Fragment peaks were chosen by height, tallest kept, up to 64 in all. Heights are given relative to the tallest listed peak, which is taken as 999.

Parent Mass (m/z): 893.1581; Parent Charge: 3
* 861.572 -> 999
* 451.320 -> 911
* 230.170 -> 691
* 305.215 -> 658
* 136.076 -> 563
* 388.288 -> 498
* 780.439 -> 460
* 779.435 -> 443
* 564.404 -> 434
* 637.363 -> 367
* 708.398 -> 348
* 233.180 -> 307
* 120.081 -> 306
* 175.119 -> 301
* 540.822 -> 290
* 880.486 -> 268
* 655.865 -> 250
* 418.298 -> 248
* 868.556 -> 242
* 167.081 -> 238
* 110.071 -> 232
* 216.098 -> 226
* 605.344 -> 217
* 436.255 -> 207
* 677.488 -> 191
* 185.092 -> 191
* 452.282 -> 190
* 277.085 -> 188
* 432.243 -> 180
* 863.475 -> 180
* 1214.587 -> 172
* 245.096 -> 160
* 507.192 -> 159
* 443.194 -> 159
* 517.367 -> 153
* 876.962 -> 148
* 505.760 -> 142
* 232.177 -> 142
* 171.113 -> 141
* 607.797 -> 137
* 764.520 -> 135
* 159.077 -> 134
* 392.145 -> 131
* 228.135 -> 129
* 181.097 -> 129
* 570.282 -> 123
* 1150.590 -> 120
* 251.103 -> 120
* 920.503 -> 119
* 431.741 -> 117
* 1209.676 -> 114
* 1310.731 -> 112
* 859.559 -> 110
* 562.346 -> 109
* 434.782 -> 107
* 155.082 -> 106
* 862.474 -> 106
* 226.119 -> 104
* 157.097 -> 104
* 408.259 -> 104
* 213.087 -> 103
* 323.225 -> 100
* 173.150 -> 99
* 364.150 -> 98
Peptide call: (tmtpro)-MK(tmtpro)PDETPM(ox)FDPSLLK(tmtpro) (confident)
Modified residues: a TMTpro tag on the N-terminus, a TMTpro tag on K2, oxidation on M8 and a TMTpro tag on K15
Molecular formula: C102[13C]21H200N20[15N]6O34S2
Theoretical neutral mass: 2676.4688 Da
Cleavages seen: 10 of 14
Protein match: Glucosamine 6-phosphate N-acetyltransferase (GNPNAT1, Q96EK6)
Protein positions: 1-15
Species: Homo sapiens
Peaks accounted for:
* 861.572 -> 999 = y5
* 451.320 -> 911 = y1
* 230.170 -> 691 = ?
* 305.215 -> 658 = whole tag
* 136.076 -> 563 = ?
* 388.288 -> 498 = ?
* 780.439 -> 460 = ?
* 779.435 -> 443 = ?
* 564.404 -> 434 = y2
* 637.363 -> 367 = ?
* 708.398 -> 348 = ?
* 233.180 -> 307 = ?
* 120.081 -> 306 = F immonium
* 175.119 -> 301 = ?
* 540.822 -> 290 = b4^2+
* 880.486 -> 268 = ?
* 655.865 -> 250 = b6^2+
* 418.298 -> 248 = ?
* 868.556 -> 242 = b2
* 167.081 -> 238 = ?
* 110.071 -> 232 = ?
* 216.098 -> 226 = ?
* 605.344 -> 217 = b5^2+
* 436.255 -> 207 = b1
* 677.488 -> 191 = y3
* 185.092 -> 191 = ?
* 452.282 -> 190 = ?
* 277.085 -> 188 = ?
* 432.243 -> 180 = ?
* 863.475 -> 180 = ?
* 1214.587 -> 172 = ?
* 245.096 -> 160 = ?
* 507.192 -> 159 = int. PM(ox)FD
* 443.194 -> 159 = ?
* 517.367 -> 153 = ?
* 876.962 -> 148 = ?
* 505.760 -> 142 = ?
* 232.177 -> 142 = ?
* 171.113 -> 141 = ?
* 607.797 -> 137 = ?
* 764.520 -> 135 = y4
* 159.077 -> 134 = ?
* 392.145 -> 131 = ?
* 228.135 -> 129 = ?
* 181.097 -> 129 = ?
* 570.282 -> 123 = ?
* 1150.590 -> 120 = ?
* 251.103 -> 120 = ?
* 920.503 -> 119 = ?
* 431.741 -> 117 = ?
* 1209.676 -> 114 = b5
* 1310.731 -> 112 = b6
* 859.559 -> 110 = ?
* 562.346 -> 109 = ?
* 434.782 -> 107 = b2^2+
* 155.082 -> 106 = ?
* 862.474 -> 106 = ?
* 226.119 -> 104 = ?
* 157.097 -> 104 = ?
* 408.259 -> 104 = a1
* 213.087 -> 103 = ?
* 323.225 -> 100 = ?
* 173.150 -> 99 = ?
* 364.150 -> 98 = ?

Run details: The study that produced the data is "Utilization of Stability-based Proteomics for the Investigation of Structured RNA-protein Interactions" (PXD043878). organism=Homo sapiens. Proteins were cut into peptides with trypsin. Mass spectrometer: Orbitrap Exploris 480. Fragmentation method: HCD.